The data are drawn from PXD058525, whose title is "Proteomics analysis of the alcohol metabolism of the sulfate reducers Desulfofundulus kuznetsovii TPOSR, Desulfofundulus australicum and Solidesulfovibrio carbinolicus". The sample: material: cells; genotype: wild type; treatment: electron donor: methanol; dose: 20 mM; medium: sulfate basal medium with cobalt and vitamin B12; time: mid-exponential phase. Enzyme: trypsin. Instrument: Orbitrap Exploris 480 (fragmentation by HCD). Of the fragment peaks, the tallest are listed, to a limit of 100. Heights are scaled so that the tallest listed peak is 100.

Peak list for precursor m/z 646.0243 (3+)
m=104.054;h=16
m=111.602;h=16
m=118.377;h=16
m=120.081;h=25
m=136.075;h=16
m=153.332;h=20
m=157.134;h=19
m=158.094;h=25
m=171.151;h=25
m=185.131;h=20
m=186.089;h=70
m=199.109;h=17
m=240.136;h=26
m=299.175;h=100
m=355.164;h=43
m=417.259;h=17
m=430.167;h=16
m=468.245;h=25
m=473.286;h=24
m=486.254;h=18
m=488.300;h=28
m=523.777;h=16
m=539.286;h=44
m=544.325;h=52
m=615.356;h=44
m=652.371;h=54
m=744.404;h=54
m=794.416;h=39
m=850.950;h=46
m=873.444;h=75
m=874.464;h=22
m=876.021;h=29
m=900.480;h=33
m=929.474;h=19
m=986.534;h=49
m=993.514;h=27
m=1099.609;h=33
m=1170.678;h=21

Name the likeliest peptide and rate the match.
NAIPAADLAIIEEAAANIR 0.99

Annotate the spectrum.
299.18 → b3
873.44 → y8
186.09 → b2
744.40 → y7
544.33 → y5
986.53 → y9
615.36 → y6
539.29 → int PAADLA
355.16 → int PAAD
1099.61 → y10
240.14 → int PAA
158.09 → a2
468.25 → int PAADL
473.29 → y4
185.13 → int AI
157.13 → int AI-CO

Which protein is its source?
Histidinol dehydrogenase (hisD, A0A4P6HKZ9, Solidesulfovibrio carbinolicus), residues 79 to 97.

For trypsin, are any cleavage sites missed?
Missed sites: 0.

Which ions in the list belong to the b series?
b2 and b3.

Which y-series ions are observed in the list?
y4, y5, y6, y7, y8, y9 and y10.